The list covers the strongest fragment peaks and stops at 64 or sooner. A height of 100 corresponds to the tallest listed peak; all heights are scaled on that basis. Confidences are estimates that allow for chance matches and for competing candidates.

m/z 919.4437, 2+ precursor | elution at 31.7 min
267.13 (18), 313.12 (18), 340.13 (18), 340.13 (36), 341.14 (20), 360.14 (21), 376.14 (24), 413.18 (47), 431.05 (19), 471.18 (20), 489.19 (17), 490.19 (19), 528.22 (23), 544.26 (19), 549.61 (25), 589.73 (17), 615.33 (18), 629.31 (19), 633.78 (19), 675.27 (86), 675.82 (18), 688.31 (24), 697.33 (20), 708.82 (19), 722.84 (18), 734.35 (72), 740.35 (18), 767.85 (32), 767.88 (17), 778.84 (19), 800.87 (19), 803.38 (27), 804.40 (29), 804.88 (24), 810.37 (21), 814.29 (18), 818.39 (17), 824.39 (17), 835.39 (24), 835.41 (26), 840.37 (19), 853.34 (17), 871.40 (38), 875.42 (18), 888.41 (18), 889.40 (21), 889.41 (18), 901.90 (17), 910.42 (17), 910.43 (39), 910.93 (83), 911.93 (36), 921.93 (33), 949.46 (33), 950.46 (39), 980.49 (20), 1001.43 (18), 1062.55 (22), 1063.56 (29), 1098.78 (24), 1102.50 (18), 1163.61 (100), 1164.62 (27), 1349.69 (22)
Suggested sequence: TMAGGAWTLNTGNSTTVR 90%
Error: -3.3 ppm; Intensity explained: 35%; Bond coverage: 8 of 17; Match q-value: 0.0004; Source protein: 60S large subunit ribosomal protein eL43 (A0A7L5NUA1); Precursor neutral mass: 1836.873 Da; Order taken from the database: T1-M2, G4-A6, G12-R18
Fragment annotation: 471.18 b6-H2O | 489.19 b6 | 675.27 b7 | 734.35 y7 | 767.85 y15(2+) | 803.38 y16(2+) | 818.39 y8-NH3 | 835.41 y8 | 871.40 b9-H2O | 889.40 b9 | 910.43 parent-H2O(2+) | 949.46 y9 | 1062.55 y10 | 1163.61 y11 | 1164.62 y11 13C | 1349.69 y12

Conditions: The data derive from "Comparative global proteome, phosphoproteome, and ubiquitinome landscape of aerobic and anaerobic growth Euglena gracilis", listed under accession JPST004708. In terms of species, the sample is from Euglena gracilis. Recorded for this sample: strain: NIES-48; material: cells; treatment: aerobic; medium: nitrogen-free modified Cramer-Myers medium pH 3.5; extract: K-epsilon-GG ubiquitin remnant peptide enrichment; method: timsTOF HT, 60 min gradient, DDA. Enzymatic digestion was performed using trypsin. Fragment masses are of low resolution, good to about 0.5 m/z.